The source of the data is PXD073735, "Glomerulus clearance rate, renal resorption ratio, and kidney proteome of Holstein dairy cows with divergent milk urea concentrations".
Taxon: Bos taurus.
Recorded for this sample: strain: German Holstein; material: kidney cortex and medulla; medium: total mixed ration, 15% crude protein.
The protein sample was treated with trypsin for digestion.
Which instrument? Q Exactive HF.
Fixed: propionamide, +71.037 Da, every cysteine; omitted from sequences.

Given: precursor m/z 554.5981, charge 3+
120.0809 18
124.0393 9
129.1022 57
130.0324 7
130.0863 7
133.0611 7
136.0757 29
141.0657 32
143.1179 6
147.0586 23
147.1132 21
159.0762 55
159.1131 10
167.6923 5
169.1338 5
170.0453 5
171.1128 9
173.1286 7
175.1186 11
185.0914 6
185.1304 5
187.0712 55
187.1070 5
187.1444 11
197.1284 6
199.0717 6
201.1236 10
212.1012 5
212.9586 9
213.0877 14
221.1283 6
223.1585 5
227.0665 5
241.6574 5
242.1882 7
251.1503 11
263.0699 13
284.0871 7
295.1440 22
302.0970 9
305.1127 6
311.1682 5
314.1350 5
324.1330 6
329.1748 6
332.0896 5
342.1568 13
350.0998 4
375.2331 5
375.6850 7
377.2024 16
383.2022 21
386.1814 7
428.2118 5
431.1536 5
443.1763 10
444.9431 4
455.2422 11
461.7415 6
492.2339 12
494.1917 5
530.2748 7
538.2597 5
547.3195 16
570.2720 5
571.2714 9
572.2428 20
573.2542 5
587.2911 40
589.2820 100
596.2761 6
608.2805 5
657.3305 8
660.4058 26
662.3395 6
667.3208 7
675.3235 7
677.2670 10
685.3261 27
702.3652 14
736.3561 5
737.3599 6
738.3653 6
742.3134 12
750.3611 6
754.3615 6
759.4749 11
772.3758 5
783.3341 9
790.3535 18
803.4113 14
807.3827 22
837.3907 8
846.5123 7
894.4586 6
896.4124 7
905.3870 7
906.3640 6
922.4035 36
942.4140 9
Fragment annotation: {"147.11": "y1 +K", "377.20": "y3 +TE", "492.23": "y4 +D", "589.28": "y5 +P", "295.14": "y5++", "702.37": "y6 +L", "803.41": "y7 +T", "386.18": "b3 +TFH", "572.24": "b5 +AD", "685.33": "b6 +I", "129.10": "y1-H2O", "130.09": "y1-NH3", "571.27": "y5-H2O", "667.32": "b6-H2O", "942.41": "b8-H2O", "221.13": "a2", "657.33": "a6", "314.14": "int(PDT)", "443.18": "int(PDTE)", "120.08": "immonium F"}
First choice: TFHADICTLPDTEK
How sure: 99%
Elemental formula: C72H112N18O25S
From protein: Albumin (ALB, P02769)
Residues: 531-544
Organism: Bos taurus
Termini: one end was not made by the enzyme